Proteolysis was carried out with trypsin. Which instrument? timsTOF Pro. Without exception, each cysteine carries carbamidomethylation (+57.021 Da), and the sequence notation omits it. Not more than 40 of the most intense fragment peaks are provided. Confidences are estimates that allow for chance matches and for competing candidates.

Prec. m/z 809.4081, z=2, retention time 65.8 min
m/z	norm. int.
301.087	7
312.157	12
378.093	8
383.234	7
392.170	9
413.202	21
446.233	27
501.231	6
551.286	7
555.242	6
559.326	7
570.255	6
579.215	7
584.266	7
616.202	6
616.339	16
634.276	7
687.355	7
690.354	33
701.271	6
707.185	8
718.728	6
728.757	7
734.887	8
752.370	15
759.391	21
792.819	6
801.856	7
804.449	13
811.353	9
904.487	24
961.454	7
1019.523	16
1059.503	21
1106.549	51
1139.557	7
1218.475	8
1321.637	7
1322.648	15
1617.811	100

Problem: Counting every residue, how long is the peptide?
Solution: 15 residues long.

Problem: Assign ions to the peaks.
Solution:
| m/z | ion |
|---|---|
| 446.233 | y4+ |
| 559.326 | y5+ |
| 690.354 | y6+ |
| 904.487 | y8+ |
| 1019.523 | y9+ |
| 1106.549 | y10+ |
| 413.202 | b4+ |
| 1059.503 | b10+ |
| 1617.811 | prec+ |
| 312.157 | internal PVD |

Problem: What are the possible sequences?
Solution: TPVDVSDTLMISPSR [0.99]

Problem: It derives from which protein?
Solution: Ig-like domain-containing protein (A0A8C7UGB0, Oncorhynchus mykiss), residues 451 to 465 (not unique: other genes encoding it, 9).